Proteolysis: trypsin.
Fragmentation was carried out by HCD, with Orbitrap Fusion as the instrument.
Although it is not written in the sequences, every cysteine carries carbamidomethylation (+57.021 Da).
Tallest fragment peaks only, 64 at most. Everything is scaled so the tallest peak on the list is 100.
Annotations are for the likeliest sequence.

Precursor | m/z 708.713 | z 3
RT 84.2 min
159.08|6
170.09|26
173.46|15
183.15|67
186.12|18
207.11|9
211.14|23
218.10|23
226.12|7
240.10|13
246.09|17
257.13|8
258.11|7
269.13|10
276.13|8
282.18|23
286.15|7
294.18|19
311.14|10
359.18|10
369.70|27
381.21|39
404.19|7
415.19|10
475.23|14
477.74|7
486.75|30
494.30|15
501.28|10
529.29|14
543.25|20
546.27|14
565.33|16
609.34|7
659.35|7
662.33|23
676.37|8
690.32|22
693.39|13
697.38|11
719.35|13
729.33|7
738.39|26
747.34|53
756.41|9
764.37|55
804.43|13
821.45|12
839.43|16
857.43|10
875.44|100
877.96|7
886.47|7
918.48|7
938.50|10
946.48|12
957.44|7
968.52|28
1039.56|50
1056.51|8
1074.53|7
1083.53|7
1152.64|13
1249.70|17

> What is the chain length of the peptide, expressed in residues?
Its length is 18 residues.

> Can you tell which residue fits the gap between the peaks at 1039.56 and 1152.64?
The step is 113.08; leucine or isoleucine (L/I) has residue mass 113.08 and matches it.

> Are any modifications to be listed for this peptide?
Nope.

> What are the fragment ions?
y2 294.18, y3 381.21, y4 494.30, y5 565.33, y6 693.39, y7 821.45, y8 968.52, y9 1039.56, y10 1152.64, y11 1249.70, b2 286.15, b3 415.19, b4 543.25, b5 690.32, b6 747.34, b7 875.44, b8++ 486.75, y6-NH3 676.37, y7-NH3 804.43, b2-NH3 269.13, b6-H2O 729.33, b7-H2O 857.43, b8-H2O++ 477.74, a5 662.33, a6 719.35, internal PI-CO 183.15, internal GK 186.12, internal PI 211.14, internal EQ-H2O 240.10, internal QQ 257.13, internal EQ 258.11, internal QF 276.13, internal PIA 282.18, internal FQQ 404.19, internal AFQQ 475.23

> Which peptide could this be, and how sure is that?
{"EREQFGKPIAFQQAISFK": "99%"}

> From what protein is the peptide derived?
Rubredoxin (bcd, D5RDA0), residues 267 to 284.

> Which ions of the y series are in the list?
y2, y3, y4, y5, y6, y7, y8, y9, y10 and y11.